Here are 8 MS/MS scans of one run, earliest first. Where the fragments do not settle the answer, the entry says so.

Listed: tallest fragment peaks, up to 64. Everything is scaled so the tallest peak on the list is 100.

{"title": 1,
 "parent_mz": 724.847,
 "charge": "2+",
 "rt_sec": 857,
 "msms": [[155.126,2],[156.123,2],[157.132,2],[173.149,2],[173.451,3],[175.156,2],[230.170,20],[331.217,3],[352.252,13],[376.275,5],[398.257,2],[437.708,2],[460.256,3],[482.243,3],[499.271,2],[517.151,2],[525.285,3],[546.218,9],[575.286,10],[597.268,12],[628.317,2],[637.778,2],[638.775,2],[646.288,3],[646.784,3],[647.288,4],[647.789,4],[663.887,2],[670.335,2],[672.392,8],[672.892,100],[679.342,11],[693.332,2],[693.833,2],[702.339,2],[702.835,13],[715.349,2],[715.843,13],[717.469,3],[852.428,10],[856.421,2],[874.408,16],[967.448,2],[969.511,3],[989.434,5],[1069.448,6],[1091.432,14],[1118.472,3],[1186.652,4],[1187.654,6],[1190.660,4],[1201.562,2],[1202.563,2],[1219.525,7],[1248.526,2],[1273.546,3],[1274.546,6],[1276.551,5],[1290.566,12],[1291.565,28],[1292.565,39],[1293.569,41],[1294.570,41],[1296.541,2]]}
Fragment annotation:
376.275  y1
852.428  y5
989.434  y6
1118.472  y7
331.217  b1
460.256  b2
597.268  b3
715.843  precursor-H2O(2+)
230.170  cleaved tag
Putative peptide: (+229.16)-TEDC(+57.02)VGC(+57.02)K(+229.16) + a sodium ion in place of a proton (+21.982 Da) (site open)
Confidence: 40%
Runners-up: anything else (60%)

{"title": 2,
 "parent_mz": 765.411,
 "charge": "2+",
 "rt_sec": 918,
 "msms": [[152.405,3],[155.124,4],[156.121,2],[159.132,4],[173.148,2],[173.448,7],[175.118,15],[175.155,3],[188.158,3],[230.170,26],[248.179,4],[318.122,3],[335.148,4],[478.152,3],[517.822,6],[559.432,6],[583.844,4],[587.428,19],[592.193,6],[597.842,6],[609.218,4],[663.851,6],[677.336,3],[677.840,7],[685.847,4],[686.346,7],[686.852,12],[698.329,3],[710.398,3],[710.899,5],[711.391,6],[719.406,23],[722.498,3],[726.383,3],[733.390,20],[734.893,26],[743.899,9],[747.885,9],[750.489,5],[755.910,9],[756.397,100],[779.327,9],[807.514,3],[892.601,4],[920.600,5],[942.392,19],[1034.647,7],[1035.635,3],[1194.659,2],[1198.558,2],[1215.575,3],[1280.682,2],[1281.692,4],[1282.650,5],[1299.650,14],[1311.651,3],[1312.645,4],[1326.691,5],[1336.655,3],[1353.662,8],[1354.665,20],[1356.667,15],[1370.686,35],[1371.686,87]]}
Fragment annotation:
175.118  y1
335.148  y2
609.218  y4
779.327  y6
942.392  y7
587.428  b1
750.489  b2
807.514  b3
920.600  b4
1034.647  b5
517.822  b5(2+)
1194.659  b6
597.842  b6(2+)
318.122  y2-NH3
478.152  y3-NH3
592.193  y4-NH3
559.432  a1
722.498  a2
892.601  a4
755.910  precursor-H2O(2+)
756.397  precursor-NH3(2+)
230.170  cleaved tag
Putative peptide: (+229.16)-K(+229.16)YGLNC(+57.02)C(+57.02)R at M+1
Confidence: 99%

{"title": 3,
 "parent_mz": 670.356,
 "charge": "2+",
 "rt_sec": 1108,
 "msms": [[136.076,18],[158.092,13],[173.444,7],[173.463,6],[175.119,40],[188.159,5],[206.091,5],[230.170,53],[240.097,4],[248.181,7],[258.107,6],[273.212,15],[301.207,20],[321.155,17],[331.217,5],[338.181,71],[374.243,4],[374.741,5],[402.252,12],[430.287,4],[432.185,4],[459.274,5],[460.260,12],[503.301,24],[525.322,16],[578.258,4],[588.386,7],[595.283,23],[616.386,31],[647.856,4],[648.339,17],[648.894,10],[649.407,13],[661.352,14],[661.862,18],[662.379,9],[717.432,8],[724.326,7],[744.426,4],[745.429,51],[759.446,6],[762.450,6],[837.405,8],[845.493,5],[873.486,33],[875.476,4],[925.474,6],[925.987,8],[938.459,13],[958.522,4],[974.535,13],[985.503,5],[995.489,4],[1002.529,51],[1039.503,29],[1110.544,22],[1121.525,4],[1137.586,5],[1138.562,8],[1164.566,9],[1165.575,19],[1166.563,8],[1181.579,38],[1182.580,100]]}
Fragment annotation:
175.119  y1
338.181  y2
595.283  y4
724.326  y5
837.405  y6
938.459  y7
1039.503  y8
301.207  b1
402.252  b2
503.301  b3
616.386  b4
745.429  b5
873.486  b6
1002.529  b7
158.092  y1-NH3
321.155  y2-NH3
578.258  y4-NH3
985.503  b7-NH3
273.212  a1
717.432  a5
845.493  a6
974.535  a7
661.352  precursor-H2O(2+)
240.097  int EQ-H2O
258.107  int EQ
136.076  imm. Y
230.170  cleaved tag
Putative peptide: (+229.16)-ATTLEQEYR
Confidence: 99%

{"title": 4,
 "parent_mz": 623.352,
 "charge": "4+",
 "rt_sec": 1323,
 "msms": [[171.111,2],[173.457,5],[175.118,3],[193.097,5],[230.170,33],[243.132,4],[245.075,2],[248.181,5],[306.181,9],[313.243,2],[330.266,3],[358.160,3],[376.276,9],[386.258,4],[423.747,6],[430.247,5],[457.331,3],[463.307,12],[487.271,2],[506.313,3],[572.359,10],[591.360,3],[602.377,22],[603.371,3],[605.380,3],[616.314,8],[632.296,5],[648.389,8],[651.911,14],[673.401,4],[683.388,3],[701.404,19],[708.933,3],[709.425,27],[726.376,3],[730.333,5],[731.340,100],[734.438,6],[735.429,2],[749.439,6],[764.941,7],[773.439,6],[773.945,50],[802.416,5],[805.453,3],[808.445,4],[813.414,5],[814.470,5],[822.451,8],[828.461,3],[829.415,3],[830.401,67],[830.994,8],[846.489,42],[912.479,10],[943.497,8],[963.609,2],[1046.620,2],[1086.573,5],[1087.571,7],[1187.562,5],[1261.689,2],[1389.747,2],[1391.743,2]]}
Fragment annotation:
376.276  y1
463.307  y2
648.389  y4
749.439  y5
846.489  y6
423.747  y6(2+)
602.377  y7(2+)
651.911  y8(2+)
709.425  y9(2+)
773.945  y10(2+)
430.247  b2
487.271  b3
616.314  b4
731.340  b5
943.497  b7
1187.562  b9
822.451  b11(2+)
764.941  y10-H2O(2+)
1086.573  y16-NH3(2+)
243.132  int IE
245.075  int ED
358.160  int IED
457.331  int VK(+229.16)
572.359  int DVK(+229.16)
701.404  int EDVK(+229.16)
230.170  cleaved tag
Putative peptide: (+229.16)-AEGEDVIEDVK(+229.16)PTGQSK(+229.16) at M+1
Confidence: 99%

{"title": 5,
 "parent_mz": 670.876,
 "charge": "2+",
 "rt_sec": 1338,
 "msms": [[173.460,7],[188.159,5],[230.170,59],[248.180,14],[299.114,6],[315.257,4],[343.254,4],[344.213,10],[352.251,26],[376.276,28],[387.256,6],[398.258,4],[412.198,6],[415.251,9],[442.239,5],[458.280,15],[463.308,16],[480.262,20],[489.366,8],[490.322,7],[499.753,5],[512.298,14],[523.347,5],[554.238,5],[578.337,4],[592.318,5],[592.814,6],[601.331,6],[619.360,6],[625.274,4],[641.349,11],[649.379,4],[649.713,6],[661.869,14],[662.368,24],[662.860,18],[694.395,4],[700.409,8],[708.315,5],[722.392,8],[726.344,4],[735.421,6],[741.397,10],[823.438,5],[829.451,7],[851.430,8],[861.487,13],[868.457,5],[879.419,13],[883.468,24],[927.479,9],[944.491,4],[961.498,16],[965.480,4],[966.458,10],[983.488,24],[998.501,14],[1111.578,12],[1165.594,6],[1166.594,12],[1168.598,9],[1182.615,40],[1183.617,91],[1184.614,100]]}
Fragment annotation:
376.276  y1
490.322  y2
641.349  y3
883.468  y5
442.239  y5(2+)
998.501  y6
499.753  y6(2+)
343.254  b1
458.280  b2
700.409  b4
851.430  b5
965.480  b6
315.257  a1
823.438  a5
661.869  precursor-H2O(2+)
662.368  precursor-NH3(2+)
230.170  cleaved tag
Putative peptide: (+229.16)-LDLEENK(+229.16) + a sodium ion in place of a proton (+21.982 Da) (site open)
Confidence: 90%

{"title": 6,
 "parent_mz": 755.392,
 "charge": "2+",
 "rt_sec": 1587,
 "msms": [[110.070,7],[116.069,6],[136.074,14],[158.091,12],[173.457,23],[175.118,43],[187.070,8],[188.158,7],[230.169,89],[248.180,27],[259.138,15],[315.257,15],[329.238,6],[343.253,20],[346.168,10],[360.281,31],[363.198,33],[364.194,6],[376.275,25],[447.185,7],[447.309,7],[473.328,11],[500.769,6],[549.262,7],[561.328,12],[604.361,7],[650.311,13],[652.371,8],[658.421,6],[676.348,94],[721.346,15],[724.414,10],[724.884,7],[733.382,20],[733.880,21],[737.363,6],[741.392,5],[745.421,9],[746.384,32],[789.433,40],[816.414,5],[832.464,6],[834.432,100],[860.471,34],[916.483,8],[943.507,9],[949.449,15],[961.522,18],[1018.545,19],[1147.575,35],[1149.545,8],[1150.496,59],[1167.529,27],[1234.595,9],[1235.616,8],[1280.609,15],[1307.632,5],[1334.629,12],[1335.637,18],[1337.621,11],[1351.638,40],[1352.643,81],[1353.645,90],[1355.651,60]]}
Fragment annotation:
175.118  y1
363.198  y3
549.262  y5
650.311  y6
721.346  y7
834.432  y8
949.449  y9
1167.529  y10
343.253  b1
561.328  b2
676.348  b3
789.433  b4
860.471  b5
961.522  b6
1018.545  b7
1147.575  b8
1234.595  b9
1335.637  b10
158.091  y1-NH3
259.138  y2-NH3
346.168  y3-NH3
816.414  y8-H2O
1150.496  y10-NH3
943.507  b6-H2O
315.257  a1
746.384  precursor-H2O(2+)
187.070  int GE
447.185  int W(+31.99)DL
230.169  cleaved tag
Putative peptide: (+229.16)-LW(+31.99)DLATGESTR
Confidence: 90%

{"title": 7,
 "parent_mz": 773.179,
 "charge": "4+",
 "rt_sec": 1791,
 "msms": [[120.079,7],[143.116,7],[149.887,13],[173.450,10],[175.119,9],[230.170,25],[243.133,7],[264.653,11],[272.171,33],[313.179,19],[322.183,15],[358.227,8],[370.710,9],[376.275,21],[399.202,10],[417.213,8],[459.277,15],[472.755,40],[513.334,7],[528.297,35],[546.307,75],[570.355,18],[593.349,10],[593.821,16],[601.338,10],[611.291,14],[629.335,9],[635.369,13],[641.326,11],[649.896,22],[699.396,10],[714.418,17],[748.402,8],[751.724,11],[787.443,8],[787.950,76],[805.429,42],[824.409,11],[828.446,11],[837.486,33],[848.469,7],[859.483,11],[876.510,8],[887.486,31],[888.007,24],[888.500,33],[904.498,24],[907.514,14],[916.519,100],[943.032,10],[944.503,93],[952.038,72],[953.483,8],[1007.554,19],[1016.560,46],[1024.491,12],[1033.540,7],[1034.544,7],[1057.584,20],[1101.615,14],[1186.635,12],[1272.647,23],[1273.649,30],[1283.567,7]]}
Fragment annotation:
376.275  y1
513.334  y2
570.355  y3
699.396  y4
828.446  y5
593.349  y6(2+)
649.896  y7(2+)
714.418  y8(2+)
787.950  y9(2+)
837.486  y10(2+)
888.007  y11(2+)
916.519  y12(2+)
952.038  y13(2+)
1016.560  y14(2+)
1101.615  y16(2+)
848.469  y19(3+)
358.227  b1
459.277  b2
546.307  b3
887.486  b6
944.503  b7
1057.584  b8
1186.635  b9
907.514  y12-H2O(2+)
943.032  y13-H2O(2+)
1007.554  y14-H2O(2+)
528.297  b3-H2O
859.483  a6
243.133  int LE
399.202  int PPFG
641.326  int PPFGLE
120.079  imm. F
230.170  cleaved tag
Putative peptide: (+229.16)-QTSPPFGLEAGTVFELK(+229.16)EEGHK(+229.16) at M+1
Confidence: 99%

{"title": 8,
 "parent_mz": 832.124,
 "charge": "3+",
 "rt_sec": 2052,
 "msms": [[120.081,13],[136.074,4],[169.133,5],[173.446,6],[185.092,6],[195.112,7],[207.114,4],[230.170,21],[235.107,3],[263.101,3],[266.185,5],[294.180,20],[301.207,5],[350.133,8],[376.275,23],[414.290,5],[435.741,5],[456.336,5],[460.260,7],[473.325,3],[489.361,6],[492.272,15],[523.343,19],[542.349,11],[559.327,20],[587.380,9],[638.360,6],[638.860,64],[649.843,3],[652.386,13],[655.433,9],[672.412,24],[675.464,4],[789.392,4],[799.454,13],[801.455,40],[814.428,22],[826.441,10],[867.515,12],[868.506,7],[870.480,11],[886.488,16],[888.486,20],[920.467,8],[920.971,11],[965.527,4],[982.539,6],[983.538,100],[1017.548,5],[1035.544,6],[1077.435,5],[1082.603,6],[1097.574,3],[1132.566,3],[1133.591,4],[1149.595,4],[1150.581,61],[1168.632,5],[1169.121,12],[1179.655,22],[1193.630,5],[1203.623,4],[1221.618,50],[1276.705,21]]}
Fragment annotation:
376.275  y1
489.361  y2
675.464  y4
814.428  y12(2+)
920.467  y14(2+)
1097.574  y17(2+)
301.207  b1
414.290  b2
542.349  b3
655.433  b4
867.515  b6
826.441  precursor-NH3(3+)
136.074  imm. Y
230.170  cleaved tag
920.971  y14(2+)+i
Putative peptide: (+229.16)-ALQLPDYPNANELESVLK(+229.16) + a sodium ion in place of a proton (+21.982 Da) (site open)
Confidence: 40%
Runners-up: anything else (60%)

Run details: Biological source: Arabidopsis thaliana. Experimental condition: material: seedling. The protease here was trypsin. How were the spectra acquired? On Q Exactive, using HCD.